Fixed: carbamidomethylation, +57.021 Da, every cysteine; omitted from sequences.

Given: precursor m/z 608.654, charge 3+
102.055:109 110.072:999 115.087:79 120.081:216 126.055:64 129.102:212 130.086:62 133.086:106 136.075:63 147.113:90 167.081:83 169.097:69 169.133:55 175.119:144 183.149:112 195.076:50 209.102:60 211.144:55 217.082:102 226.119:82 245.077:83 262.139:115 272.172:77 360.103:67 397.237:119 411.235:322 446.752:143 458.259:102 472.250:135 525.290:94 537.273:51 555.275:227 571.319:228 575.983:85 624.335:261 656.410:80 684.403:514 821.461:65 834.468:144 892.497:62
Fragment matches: 147.113 y1 +K, 262.139 y2 +D, 458.259 y4 +PV, 472.250 b4, 571.319 b5 +V, 684.403 b6 +I, 821.461 b7 +H, 411.235 b7++, 892.497 b8 +A, 446.752 b8++, 129.102 y1-H2O, 130.086 y1-NH3, 624.335 y6-H3PO4, 834.468 y8-H3PO4, 656.410 a6, 169.097 internal AP, 183.149 internal PL-CO, 209.102 internal HA, 211.144 internal PL, 110.072 imm H
Peptide call: LRSDVIHAPLPS(ph)PVDK
Confidence in the match: 0.99
Chemical formula: C78H131N22O26P | Calculated mass: 1822.9342 Da | Intensity explained: 66% | Backbone bonds with an ion: 8 of 15 | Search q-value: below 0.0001 | Source protein: Sarcolemmal membrane-associated protein (SLMAP, Q14BN4) | Location: 137-152 | Precursor neutral mass: 1822.940 Da

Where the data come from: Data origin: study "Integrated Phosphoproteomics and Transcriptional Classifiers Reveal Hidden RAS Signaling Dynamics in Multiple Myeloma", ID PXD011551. The sample was taken from Homo sapiens. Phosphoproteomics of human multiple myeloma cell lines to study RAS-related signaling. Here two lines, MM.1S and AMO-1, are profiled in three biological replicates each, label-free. Experimental condition: health: multiple myeloma; strain: AMO-1; extract: phosphopeptide enrichment (Fe3+-IMAC). Digested with trypsin. Mass spectrometer: Q Exactive Plus. Fragmentation method: HCD.